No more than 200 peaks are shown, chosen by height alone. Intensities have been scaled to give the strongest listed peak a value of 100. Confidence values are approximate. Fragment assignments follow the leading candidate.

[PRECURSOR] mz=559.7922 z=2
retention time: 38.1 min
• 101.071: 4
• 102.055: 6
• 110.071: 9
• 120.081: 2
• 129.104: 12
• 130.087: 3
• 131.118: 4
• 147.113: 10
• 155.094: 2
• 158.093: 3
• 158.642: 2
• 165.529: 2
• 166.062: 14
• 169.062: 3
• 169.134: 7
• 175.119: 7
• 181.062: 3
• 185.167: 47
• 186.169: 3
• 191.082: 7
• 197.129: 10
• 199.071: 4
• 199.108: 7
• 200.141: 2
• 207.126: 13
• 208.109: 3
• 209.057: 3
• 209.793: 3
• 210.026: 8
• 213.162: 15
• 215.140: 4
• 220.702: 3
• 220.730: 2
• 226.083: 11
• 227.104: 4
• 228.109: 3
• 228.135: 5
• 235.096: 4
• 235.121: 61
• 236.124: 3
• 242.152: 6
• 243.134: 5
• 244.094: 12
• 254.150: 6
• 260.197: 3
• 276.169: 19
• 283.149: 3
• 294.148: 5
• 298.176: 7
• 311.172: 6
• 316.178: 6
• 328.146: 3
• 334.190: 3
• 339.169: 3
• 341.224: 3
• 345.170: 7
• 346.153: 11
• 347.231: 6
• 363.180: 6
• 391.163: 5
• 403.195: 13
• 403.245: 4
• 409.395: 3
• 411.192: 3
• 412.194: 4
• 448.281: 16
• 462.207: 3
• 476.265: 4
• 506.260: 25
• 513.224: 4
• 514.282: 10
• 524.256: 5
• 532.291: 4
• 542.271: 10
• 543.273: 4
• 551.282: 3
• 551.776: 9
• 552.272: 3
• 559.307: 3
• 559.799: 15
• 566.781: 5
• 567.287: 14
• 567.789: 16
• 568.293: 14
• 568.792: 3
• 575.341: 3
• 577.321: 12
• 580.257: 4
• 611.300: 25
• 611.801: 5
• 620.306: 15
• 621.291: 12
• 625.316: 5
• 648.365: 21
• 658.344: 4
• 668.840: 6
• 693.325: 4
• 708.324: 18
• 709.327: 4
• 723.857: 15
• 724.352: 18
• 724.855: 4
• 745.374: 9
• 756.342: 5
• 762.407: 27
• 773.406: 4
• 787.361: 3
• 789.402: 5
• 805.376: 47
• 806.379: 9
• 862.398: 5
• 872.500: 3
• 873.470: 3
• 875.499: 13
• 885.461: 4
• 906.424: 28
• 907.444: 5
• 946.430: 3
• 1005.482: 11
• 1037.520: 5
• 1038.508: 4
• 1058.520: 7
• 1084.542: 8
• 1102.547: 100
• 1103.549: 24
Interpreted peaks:
147.11 y_1 +K
260.20 y_2 +L
347.23 y_3 +S
448.28 y_4 +T
577.32 y_5 +E
648.37 y_6 +A
762.41 y_7 +N
875.50 y_8 +L
244.09 b_2 +EN
129.10 y_1-H2O
130.09 y_1-NH3
745.37 y_7-NH3
226.08 b_2-H2O
339.17 b_3-H2O
524.26 b_5-H2O
102.06 a_1
551.28 p-NH3(2+)
Top candidate: ENLNAETSLK
Conf.: almost certain
Explained intensity: 15%
Stretches of unproven order: E1-N2
Probable co-eluting peptide: VLQPHPVTPSDTETR, 3+, precursor 559.63. Ions: y_1 175.12, b_2 213.16, y_2 276.17, y_4 506.26, y_5 621.29, y_6 708.32, y_7 805.38, b_8 872.50, y_8 906.42, y_10 1102.55

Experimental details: Digestion enzyme: trypsin. Acquired on Orbitrap Fusion Lumos with HCD.